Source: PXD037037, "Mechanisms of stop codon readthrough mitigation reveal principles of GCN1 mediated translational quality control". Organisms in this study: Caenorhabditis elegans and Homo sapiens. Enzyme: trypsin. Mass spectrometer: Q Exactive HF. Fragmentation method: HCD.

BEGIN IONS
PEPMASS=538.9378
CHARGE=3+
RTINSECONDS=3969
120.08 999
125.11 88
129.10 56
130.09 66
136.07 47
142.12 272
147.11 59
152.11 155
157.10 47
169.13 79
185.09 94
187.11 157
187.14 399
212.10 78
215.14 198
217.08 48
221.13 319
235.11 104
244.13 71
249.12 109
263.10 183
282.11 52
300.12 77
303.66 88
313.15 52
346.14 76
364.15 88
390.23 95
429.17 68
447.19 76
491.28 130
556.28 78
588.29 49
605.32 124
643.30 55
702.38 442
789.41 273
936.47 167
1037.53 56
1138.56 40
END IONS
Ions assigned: 147.11 [y1 +K] | 390.23 [y3 +GK[+58.0055]] | 491.28 [y4 +T] | 605.32 [y5 +N] | 702.38 [y6 +P] | 789.41 [y7 +S] | 936.47 [y8 +F] | 1037.53 [y9 +T] | 1138.56 [y10 +T] | 215.14 [b2 +LT] | 129.10 [y1-H2O] | 130.09 [y1-NH3] | 187.11 [y3-NH3²⁺] | 588.29 [y5-NH3] | 187.14 [a2] | 157.10 [internal SP-CO] | 185.09 [internal SP] | 212.10 [internal PN] | 217.08 [internal DT] | 221.13 [internal TF-CO] | 235.11 [internal FS] | 244.13 [internal GK[+58.0055]] | 249.12 [internal TF] | 263.10 [internal FD] | 313.15 [internal PNT] | 346.14 [internal TFD-H2O] | 364.15 [internal TFD] | 120.08 [Imm-F]
Proposed sequence: LTFDTTFSPNTGK[+58.0055]K
How sure: more likely than not, 75%
Close rivals: none
Precursor neutral mass: 1613.792 Da